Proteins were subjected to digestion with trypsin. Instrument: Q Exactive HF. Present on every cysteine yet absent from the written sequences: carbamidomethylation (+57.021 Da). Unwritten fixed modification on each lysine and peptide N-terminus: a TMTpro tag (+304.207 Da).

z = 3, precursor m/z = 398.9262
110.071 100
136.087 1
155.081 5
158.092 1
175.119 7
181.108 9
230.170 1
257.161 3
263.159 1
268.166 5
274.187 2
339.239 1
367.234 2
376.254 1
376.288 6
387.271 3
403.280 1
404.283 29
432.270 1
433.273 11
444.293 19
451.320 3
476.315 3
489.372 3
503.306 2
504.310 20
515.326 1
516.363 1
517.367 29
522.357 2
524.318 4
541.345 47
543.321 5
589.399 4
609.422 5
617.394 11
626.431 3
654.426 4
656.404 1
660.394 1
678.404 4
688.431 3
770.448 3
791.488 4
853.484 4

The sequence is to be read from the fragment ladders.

The 3+ precursor ion, m/z 398.9262, has neutral mass 1193.757 Da.

In the y series, reading runs from the C-terminus and begins at water plus a proton (19.018):
y1 175.119: +156.101 = R
y2 274.187: +99.068 = V
y3 387.271: +113.084 = L/I
y4 444.293: +57.022 = G
y5 541.345: +97.052 = P
y6 678.404: +137.059 = H
y7 791.488: +113.084 = L/I
Delta (MH+ - last y): 403.28 = V with the terminal +304.21

Reading the b ions from the N-terminus, with a proton (1.007) as the start:
b1 404.283: +403.276 = V with the terminal +304.21
b2 517.367: +113.084 = L/I
b3 654.426: +137.059 = H

Sequence matched: VLHPGIVR (theoretical mass 1193.757 Da). The ladders do not distinguish L from I.

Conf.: 0.99
Explained peaks: 175.119 [y1], 274.187 [y2], 387.271 [y3], 444.293 [y4], 541.345 [y5], 678.404 [y6], 791.488 [y7], 404.283 [b1], 517.367 [b2], 654.426 [b3], 158.092 [y1-NH3], 257.161 [y2-NH3], 524.318 [y5-NH3], 367.234 [b4-H2O 2+], 376.288 [a1], 489.372 [a2], 626.431 [a3], 155.081 [int. PG], 268.166 [int. PGI], 110.071 [Imm-H]